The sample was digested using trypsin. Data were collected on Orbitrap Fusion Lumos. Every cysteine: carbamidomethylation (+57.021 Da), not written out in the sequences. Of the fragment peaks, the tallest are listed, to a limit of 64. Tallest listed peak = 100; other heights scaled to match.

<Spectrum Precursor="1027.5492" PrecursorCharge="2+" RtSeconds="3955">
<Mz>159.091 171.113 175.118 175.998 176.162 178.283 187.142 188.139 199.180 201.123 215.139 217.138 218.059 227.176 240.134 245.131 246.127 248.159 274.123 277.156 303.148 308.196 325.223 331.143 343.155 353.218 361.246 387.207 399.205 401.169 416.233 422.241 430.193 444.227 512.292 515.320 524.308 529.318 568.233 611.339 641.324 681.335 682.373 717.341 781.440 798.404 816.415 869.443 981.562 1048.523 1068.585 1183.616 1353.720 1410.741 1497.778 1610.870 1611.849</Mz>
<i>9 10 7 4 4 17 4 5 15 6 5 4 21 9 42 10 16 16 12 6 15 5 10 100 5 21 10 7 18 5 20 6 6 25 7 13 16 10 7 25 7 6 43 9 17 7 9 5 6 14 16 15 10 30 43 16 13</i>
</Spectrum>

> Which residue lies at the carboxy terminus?
Lysine, written K.

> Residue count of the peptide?
Peptide length = 20 residues.

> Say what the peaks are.
331.143 (b3); 682.373 (y6); 1497.778 (y15); 1410.741 (y14); 444.227 (b4); 611.339 (y5); 218.059 (GC internal); 416.233 (a4); 781.440 (y7); 524.308 (y4); 1068.585 (y10); 248.159 (y2); 246.127 (CL-CO internal); 1610.870 (y16); 303.148 (a3); 1183.616 (y11); 199.180 (LL-CO internal); 274.123 (CL internal); 171.113 (b2); 361.246 (y3); 1353.720 (y13); 227.176 (LL internal); 387.207 (CLL internal); 981.562 (y9); 201.123 (LS internal); 277.156 (YL internal); 215.139 (LT internal); 187.142 (LT-CO internal)

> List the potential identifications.
IGCLLSGGLDSSLVASYLTK
How sure: almost certain, 99%

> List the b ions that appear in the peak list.
b2, b3 and b4.

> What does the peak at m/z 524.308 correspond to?
mz=524.308; ion=y4; description=the last 4 residues (YLTK), charge 1+

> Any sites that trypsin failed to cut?
Count: 0.

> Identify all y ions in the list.
y2, y3, y4, y5, y6, y7, y9, y10, y11, y13, y14, y15 and y16.